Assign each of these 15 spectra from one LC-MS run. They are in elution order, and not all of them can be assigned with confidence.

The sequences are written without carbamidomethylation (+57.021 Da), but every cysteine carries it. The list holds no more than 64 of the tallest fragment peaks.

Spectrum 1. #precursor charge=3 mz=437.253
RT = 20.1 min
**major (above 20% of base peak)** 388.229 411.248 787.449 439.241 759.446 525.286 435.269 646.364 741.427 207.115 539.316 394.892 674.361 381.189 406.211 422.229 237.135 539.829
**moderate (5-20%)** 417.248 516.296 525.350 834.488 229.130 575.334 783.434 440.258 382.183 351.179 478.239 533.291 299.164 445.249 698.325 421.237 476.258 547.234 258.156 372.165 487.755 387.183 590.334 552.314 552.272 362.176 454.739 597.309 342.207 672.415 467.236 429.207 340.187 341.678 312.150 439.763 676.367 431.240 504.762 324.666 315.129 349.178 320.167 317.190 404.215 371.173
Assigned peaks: no assignments
Ranked matches: no confident match
Precursor neutral mass: 1308.737 Da
Seems to contain ions of: SFSRPVLHAAAR (3+, m/z 437.91): y3 at 317.19, y4 at 388.23, b4 at 478.24, y5 at 525.29, b6 at 674.36, b7 at 787.45

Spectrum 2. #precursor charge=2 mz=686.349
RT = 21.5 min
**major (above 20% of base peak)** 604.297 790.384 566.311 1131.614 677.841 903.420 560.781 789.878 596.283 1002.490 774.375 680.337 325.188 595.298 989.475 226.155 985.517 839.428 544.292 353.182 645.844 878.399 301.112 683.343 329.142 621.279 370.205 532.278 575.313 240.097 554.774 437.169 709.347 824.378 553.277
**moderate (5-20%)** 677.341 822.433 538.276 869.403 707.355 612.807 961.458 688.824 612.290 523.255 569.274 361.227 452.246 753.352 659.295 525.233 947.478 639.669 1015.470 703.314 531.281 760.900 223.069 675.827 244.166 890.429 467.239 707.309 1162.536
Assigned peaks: y4 at 544.29, y6 +TE at 774.38, y7 +E at 903.42, y8 +V at 1002.49, b3 +QQI at 370.21, b2-NH3 at 240.10, b3-NH3 at 353.18, b4-NH3 at 452.25, b10-H2O++ at 604.30, precursor-H2O++ at 677.34, precursor-NH3++ at 677.84
Ranked matches:
  QQIVETEHLM[Oxidation]K, probability 60%
Precursor neutral mass: 1370.683 Da

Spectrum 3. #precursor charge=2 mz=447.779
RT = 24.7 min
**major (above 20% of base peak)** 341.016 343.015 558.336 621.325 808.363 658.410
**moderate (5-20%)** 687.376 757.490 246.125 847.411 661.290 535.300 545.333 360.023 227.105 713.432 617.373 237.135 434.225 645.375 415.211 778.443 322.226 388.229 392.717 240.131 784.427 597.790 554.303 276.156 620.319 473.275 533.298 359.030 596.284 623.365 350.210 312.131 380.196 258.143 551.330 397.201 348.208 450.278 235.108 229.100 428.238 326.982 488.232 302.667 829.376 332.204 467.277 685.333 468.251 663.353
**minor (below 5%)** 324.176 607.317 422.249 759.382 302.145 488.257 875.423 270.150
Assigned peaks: y5 at 545.33, y7 +VI at 757.49, b2 +HV at 237.14, b3-H2O at 332.20, a3 at 322.23
Ranked matches:
  HVISGILR, probability 50%
Precursor neutral mass: 893.543 Da

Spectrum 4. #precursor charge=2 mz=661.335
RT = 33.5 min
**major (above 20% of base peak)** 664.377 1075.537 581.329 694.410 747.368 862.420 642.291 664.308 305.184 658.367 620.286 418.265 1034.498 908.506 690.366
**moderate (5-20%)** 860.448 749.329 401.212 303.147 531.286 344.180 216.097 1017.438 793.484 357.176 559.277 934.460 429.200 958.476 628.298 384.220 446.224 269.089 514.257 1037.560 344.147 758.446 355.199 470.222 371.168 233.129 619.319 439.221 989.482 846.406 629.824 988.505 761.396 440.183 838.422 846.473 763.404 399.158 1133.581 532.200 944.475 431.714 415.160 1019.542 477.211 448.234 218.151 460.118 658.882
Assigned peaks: no assignments
Ranked matches: none found
Precursor neutral mass: 1320.655 Da
Seems to contain ions of: NGNQDVIYLSAK (2+, m/z 661.34): y2 at 218.15, y3 at 305.18, y4 at 418.27, y5 at 581.33, y6 at 694.41, y7 at 793.48, y8 at 908.51

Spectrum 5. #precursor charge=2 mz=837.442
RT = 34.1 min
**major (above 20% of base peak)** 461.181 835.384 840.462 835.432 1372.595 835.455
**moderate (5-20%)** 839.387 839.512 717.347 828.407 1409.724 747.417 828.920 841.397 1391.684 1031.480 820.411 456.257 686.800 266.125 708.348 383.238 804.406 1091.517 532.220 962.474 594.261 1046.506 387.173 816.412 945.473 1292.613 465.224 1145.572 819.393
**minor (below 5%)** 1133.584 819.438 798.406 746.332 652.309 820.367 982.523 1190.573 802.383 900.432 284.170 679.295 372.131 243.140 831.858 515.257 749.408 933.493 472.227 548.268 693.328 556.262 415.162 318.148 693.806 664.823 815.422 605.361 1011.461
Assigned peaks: no assignments
Ranked matches: none found
Precursor neutral mass: 1672.869 Da
Seems to contain ions of: HQAQEVLEELDVHK (2+, m/z 837.93): b2 at 266.13, y2 at 284.17, y3 at 383.24, b4 at 465.22, b5 at 594.26, b6 at 693.33, y8 at 982.52, b11 at 1292.61, b12 at 1391.68, y12 at 1409.72

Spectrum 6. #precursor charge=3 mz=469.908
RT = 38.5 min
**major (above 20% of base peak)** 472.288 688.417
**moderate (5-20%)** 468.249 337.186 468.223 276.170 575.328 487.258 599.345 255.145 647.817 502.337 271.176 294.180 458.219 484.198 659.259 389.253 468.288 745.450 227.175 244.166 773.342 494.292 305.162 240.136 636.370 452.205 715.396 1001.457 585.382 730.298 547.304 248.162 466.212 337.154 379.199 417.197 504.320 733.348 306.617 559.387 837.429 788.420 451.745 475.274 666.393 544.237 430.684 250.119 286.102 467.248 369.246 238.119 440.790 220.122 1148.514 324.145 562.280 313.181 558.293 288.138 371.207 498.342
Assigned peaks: y2 +FK at 294.18, y4 +SL at 494.29, y6 +AA at 636.37, y11++ at 647.82, b9 at 1001.46, y2-H2O at 276.17, y3-H2O at 389.25
Ranked matches:
  LDEREEAASLFK, probability 70%
Precursor neutral mass: 1406.702 Da

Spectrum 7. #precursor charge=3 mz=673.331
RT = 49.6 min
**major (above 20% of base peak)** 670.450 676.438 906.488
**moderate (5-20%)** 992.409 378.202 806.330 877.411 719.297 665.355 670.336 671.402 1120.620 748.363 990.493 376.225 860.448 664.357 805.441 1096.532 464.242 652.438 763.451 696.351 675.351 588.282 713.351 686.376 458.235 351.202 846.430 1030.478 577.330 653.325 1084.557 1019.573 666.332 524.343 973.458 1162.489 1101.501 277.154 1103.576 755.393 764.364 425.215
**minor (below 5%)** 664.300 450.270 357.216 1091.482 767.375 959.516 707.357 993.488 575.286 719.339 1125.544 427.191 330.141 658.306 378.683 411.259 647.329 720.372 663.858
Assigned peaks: no assignments
Ranked matches: not identified
Precursor neutral mass: 2016.971 Da

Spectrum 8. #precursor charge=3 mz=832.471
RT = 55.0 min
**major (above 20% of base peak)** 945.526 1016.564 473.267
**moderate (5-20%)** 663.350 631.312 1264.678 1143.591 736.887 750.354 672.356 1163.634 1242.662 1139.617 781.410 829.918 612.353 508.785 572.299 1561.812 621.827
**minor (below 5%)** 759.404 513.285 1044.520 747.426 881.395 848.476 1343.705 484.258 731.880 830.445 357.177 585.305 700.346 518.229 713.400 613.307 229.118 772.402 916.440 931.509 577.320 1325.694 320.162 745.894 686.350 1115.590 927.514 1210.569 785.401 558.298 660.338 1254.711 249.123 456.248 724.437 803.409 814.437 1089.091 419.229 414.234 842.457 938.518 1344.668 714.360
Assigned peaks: no assignments
Ranked matches: none found
Precursor neutral mass: 2494.391 Da

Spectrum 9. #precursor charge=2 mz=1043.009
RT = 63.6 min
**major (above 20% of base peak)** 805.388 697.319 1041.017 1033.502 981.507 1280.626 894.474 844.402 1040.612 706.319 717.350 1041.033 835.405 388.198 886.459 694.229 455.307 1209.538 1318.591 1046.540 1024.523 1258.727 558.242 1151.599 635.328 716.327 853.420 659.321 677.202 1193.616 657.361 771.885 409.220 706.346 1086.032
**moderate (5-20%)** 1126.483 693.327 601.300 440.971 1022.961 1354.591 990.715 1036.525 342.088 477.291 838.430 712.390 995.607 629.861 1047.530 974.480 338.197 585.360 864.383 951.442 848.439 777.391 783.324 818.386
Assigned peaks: y3 +AYR at 409.22, y9 at 981.51, y12 +PSD at 1280.63, b6 at 706.32, b7 +V at 805.39, a7 at 777.39
Ranked matches:
  WPSTSFVPSDGLVTAMAYR, probability 55%
Precursor neutral mass: 2084.003 Da

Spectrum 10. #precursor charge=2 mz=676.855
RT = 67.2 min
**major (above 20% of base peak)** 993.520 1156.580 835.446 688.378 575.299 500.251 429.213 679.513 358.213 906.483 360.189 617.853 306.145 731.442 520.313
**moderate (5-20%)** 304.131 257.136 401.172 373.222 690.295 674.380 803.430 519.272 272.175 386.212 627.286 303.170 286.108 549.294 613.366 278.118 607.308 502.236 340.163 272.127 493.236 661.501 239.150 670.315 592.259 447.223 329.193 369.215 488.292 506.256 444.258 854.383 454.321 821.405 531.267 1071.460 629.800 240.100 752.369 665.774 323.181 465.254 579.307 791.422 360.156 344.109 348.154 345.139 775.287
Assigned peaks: no assignments
Ranked matches: not identified
Precursor neutral mass: 1351.695 Da

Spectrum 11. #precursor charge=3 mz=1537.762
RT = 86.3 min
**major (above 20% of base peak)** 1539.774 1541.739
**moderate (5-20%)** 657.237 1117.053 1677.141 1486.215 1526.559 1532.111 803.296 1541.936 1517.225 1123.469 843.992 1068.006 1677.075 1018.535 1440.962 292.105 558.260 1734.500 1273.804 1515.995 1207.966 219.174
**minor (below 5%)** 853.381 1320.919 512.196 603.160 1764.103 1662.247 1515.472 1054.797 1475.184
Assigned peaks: no assignments
Ranked matches: unknown
Precursor neutral mass: 4610.264 Da

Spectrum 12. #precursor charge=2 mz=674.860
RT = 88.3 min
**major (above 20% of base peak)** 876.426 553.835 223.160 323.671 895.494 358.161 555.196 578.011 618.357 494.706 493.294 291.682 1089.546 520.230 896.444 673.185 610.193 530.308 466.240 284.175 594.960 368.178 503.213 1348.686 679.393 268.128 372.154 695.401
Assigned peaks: no assignments
Ranked matches: no confident match
Precursor neutral mass: 1347.705 Da

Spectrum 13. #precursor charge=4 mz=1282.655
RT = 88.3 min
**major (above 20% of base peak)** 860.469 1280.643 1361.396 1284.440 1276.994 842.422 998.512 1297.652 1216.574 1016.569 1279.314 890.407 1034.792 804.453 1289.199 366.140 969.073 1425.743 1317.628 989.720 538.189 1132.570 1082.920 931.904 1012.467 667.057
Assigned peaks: no assignments
Ranked matches: no reliable match
Precursor neutral mass: 5126.591 Da

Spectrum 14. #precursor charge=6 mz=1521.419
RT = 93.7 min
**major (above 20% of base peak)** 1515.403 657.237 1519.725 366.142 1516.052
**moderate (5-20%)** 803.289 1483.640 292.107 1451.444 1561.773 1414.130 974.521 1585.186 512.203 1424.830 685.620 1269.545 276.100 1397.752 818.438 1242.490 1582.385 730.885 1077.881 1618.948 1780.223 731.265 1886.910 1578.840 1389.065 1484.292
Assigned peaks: no assignments
Ranked matches: no confident match
Precursor neutral mass: 9122.470 Da

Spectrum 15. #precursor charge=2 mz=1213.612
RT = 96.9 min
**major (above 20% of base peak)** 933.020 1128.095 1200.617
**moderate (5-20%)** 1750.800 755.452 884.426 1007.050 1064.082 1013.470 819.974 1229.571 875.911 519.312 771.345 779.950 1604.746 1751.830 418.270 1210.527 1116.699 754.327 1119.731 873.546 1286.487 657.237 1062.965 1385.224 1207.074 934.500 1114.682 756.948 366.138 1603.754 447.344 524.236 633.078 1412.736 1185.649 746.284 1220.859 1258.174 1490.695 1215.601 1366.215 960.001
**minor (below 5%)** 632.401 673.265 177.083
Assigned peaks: no assignments
Ranked matches: unassigned
Precursor neutral mass: 2425.209 Da

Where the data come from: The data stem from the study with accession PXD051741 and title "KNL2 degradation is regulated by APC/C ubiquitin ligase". Sample species: Arabidopsis thaliana. Sample conditions: extract: IgG bead affinity purification, in-gel tryptic digest. Protein digestion was performed with trypsin. The instrument was maXis.